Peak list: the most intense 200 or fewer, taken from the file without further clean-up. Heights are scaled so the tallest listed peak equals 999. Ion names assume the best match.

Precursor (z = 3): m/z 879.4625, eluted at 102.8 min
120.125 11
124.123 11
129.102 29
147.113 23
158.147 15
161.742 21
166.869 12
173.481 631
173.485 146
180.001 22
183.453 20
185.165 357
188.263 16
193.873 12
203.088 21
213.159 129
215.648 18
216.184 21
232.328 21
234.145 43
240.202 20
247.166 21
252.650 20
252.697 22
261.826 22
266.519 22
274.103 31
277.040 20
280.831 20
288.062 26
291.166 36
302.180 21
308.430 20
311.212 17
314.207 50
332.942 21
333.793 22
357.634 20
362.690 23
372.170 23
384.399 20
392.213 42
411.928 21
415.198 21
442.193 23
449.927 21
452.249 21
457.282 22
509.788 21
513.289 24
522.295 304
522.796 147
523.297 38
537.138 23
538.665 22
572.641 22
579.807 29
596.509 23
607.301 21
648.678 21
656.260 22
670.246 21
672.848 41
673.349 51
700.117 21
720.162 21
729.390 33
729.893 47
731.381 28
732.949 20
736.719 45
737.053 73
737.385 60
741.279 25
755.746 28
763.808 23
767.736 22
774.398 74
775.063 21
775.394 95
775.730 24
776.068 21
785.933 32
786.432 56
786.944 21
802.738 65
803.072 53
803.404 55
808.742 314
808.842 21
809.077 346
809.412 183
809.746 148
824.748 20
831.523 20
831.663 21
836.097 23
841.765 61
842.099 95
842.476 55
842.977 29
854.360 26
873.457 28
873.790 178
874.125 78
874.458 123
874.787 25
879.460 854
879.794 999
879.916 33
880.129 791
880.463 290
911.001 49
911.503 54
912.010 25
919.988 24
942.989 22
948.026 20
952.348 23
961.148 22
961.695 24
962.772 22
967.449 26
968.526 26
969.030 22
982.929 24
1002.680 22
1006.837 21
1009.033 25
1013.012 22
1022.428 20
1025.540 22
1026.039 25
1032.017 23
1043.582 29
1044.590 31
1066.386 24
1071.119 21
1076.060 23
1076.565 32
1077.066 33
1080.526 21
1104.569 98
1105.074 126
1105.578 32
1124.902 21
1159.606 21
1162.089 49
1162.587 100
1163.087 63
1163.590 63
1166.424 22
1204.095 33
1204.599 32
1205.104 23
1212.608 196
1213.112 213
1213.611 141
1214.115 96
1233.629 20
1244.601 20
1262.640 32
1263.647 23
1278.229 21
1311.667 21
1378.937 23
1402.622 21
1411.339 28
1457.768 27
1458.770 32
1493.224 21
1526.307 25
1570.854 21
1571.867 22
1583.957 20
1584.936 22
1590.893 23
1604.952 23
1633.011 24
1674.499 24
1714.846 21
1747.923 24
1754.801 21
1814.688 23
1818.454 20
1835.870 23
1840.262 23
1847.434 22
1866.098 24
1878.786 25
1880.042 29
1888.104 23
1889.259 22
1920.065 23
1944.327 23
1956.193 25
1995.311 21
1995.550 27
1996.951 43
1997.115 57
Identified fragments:
* 147.113 = y1+
* 234.145 = y2+
* 291.166 = y3+
* 392.213 = y4+
* 774.398 = y8+
* 1043.582 = y10+
* 522.295 = y10++
* 579.807 = y11++
* 672.848 = y12++
* 1457.768 = y13+
* 729.390 = y13++
* 1570.854 = y14+
* 785.933 = y14++
* 842.476 = y15++
* 911.001 = y16++
* 1025.540 = y18++
* 1076.060 = y19++
* 1104.569 = y20++
* 1162.089 = y21++
* 775.063 = y21+++
* 1212.608 = y22++
* 808.742 = y22+++
* 841.765 = y23+++
* 213.159 = b2+
* 314.207 = b3+
* 129.102 = y1-H2O+
* 513.289 = y10-H2O++
* 1204.095 = y22-NH3++
* 185.165 = a2+
* 873.457 = precursor-H2O+++
* 873.790 = precursor-NH3+++
* 879.460 = precursor+++
* 274.103 = internal TDG
* 415.198 = internal LWD
* 522.796 = y10++ isotope
* 523.297 = y10++ 2nd isotope
* 673.349 = y12++ isotope
* 729.893 = y13++ isotope
* 786.432 = y14++ isotope
* 809.077 = y22+++ isotope
* 809.412 = y22+++ 2nd isotope
* 809.746 = y22+++ 3rd isotope
* 842.099 = y23+++ isotope
* 842.977 = y15++ isotope
* 874.125 = precursor-NH3+++ isotope
* 874.458 = precursor-NH3+++ 2nd isotope
* 874.787 = precursor-NH3+++ 3rd isotope
* 879.794 = precursor+++ isotope
* 880.129 = precursor+++ 2nd isotope
* 880.463 = precursor+++ 3rd isotope
* 911.503 = y16++ isotope
* 912.010 = y16++ 2nd isotope
* 1026.039 = y18++ isotope
* 1044.590 = y10+ isotope
* 1076.565 = y19++ isotope
* 1077.066 = y19++ 2nd isotope
* 1105.074 = y20++ isotope
* 1105.578 = y20++ 2nd isotope
* 1162.587 = y21++ isotope
* 1163.087 = y21++ 2nd isotope
* 1163.590 = y21++ 3rd isotope
* 1204.599 = y22-NH3++ isotope
* 1205.104 = y22-NH3++ 2nd isotope
* 1213.112 = y22++ isotope
* 1213.611 = y22++ 2nd isotope
* 1214.115 = y22++ 3rd isotope
* 1458.770 = y13+ isotope
* 1571.867 = y14+ isotope
Ranking:
  LVTDGTDNHLILWDLRPEGVTGSK (high)
PTMs: none
Precursor mass error: +1.9 ppm
Backbone bonds with an ion: 18 of 23
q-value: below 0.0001
Source protein: Serine hydroxymethyltransferase (CHLRE_06g293950v5, A0A2K3DQH9)
Organism: Chlamydomonas reinhardtii
Stretches of unproven order: D7-N8, L15-R16, P17-V20

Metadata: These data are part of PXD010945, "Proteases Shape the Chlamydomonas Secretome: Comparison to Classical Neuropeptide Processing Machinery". The material is from Chlamydomonas reinhardtii. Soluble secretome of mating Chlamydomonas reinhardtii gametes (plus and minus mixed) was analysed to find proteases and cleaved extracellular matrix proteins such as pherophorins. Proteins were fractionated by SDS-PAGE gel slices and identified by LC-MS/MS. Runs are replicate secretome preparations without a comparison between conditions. Recorded for this sample: material: soluble secretome of mating gametes; extract: SDS-PAGE gel slice, tryptic digest. The proteins were cleaved with trypsin. The instrument was Orbitrap Fusion, and the fragmentation method was HCD.